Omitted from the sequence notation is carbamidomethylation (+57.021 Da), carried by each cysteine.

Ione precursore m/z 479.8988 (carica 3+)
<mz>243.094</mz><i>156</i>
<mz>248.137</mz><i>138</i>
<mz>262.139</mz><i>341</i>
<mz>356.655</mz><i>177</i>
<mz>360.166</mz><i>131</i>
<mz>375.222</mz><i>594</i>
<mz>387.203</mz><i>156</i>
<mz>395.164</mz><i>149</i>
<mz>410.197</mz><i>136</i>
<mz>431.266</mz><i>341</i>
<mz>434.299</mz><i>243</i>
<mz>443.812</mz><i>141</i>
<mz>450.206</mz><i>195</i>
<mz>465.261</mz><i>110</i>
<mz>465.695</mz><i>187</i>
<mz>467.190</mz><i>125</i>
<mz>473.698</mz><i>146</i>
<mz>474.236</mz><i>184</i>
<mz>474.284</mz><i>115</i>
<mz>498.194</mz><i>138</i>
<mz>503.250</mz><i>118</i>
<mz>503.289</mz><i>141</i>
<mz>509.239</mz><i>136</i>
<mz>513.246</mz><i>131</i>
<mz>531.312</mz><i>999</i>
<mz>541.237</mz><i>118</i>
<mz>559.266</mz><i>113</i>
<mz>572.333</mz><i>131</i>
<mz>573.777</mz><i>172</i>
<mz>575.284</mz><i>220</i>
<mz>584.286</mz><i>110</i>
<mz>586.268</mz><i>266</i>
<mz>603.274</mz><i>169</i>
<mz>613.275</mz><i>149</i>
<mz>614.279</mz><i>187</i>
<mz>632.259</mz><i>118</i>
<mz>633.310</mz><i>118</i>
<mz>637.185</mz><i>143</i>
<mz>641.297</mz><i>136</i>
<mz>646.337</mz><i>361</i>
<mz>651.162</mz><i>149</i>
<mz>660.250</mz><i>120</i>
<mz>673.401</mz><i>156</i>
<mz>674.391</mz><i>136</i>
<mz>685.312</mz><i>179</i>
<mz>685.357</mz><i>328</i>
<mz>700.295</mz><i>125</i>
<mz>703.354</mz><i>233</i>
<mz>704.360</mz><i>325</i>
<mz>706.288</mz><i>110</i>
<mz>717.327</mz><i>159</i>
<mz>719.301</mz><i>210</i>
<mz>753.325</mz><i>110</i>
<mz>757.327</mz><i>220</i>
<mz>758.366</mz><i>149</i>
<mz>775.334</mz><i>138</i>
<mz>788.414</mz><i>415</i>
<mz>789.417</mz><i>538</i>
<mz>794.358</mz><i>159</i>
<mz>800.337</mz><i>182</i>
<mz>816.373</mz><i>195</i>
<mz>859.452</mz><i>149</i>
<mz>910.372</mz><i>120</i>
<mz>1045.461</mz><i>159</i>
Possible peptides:
- QFKDTDGDGVIDK	0.99
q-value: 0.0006
Precursor neutral mass: 1436.675 Da
Order taken from the database: Q1-D6, D12-K13
Interpreted peaks: {"y5+": 531.312, "y3+": 375.222, "y6+": 646.337, "y2+": 262.139, "y7-H2O+": 685.357, "y7+": 703.354, "b5-NH3+": 603.274, "b6-H2O+": 717.327, "b10-H2O+": 1045.461, "b3-NH3+": 387.203, "b9-H2O++": 473.698, "a2+": 248.137, "b7-NH3+": 775.334, "y4+": 474.284}

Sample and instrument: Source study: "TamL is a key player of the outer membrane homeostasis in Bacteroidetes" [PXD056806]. Source species: Flavobacterium johnsoniae. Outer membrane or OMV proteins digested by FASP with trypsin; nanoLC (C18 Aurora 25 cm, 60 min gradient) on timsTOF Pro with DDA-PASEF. Conditions of this sample: medium: CYE medium. enzyme=trypsin. Measurements were performed with timsTOF Pro as the instrument.